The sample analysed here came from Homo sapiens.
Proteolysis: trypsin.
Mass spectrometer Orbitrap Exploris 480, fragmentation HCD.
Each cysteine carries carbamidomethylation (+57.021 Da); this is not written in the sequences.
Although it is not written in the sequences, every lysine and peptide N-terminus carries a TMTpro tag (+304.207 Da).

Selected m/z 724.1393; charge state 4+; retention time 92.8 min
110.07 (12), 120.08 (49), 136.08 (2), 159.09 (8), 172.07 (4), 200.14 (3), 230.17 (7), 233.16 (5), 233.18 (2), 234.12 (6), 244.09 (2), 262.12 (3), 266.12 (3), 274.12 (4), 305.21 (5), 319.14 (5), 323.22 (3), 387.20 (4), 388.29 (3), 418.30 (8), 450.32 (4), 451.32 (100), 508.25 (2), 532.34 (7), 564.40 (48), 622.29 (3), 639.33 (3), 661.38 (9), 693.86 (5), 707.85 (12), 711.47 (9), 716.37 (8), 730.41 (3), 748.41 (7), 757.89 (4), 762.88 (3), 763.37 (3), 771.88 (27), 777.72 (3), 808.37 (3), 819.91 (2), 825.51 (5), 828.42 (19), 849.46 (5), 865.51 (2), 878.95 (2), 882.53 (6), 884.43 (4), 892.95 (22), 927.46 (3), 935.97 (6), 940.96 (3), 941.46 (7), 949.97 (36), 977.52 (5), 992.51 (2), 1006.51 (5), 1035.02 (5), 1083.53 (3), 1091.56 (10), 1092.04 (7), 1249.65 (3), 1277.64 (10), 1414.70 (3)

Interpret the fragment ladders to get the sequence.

Taking the precursor at m/z 724.1393 with its charge of 4+, we get a neutral mass of 2892.528 Da.

From the C-terminus, the y series, with water plus one proton (19.018) as its origin:
y1 451.32: +432.30 = K(+304.21)
y2 564.40: +113.08 = L/I
y3 711.47: +147.07 = F
y4 825.51: +114.04 = N
y5 882.53: +57.02 = G
From: last y ion; to: whole peptide (MH+); difference: 2011.01 = an unresolved gap

For the b series, read from the N-terminus and start from a proton (1.007):
b1 418.30: +417.29 = L/I with the terminal +304.21
b2 532.34: +114.04 = N
b3 661.38: +129.04 = E
b4 748.41: +87.03 = S
b5 849.46: +101.05 = T
b6 977.52: +128.06 = Q
b7 1091.56: +114.04 = N
b8 1277.64: +186.08 = W
b9 1414.70: +137.06 = H

Joining the ladders at b 1414.70 and y 882.53: 597.31 = an unresolved gap

These steps get as far as LNESTQNWH(597.31 Da)GNFLK, leaving the gaps open. L = Leu or Ile.

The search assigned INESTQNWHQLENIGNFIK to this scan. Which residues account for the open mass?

QLENI accounts for the 597.31 gap (calc. 597.312).
Total: 2892.538 Da calculated, 2892.528 Da from the precursor.

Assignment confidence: 0.99
Peaks accounted for: Imm-H at 110.07, Imm-F at 120.08, Imm-W at 159.09, internal GN at 172.07, internal NF-CO at 234.12, internal NE at 244.09, internal NF at 262.12, internal HQ at 266.12, intact tag at 305.21, internal GNF at 319.14, b1 at 418.30, y1 at 451.32, internal HQLE at 508.25, b2 at 532.34, y2 at 564.40, b3 at 661.38, b9^2 at 707.85, y3 at 711.47, b4-H2O at 730.41, b4 at 748.41, b10-H2O^2 at 762.88, b10-NH3^2 at 763.37, b10^2 at 771.88, b11-NH3^2 at 819.91, y4 at 825.51, b11^2 at 828.42, b5 at 849.46, y5-NH3 at 865.51, y5 at 882.53, b12-NH3^2 at 884.43, b12^2 at 892.95, b13-H2O^2 at 940.96, b13-NH3^2 at 941.46, b13^2 at 949.97, b6 at 977.52, b14^2 at 1006.51, b15^2 at 1035.02, b16-NH3^2 at 1083.53, b7 at 1091.56, b16^2 at 1092.04, a8 at 1249.65, b8 at 1277.64, b9 at 1414.70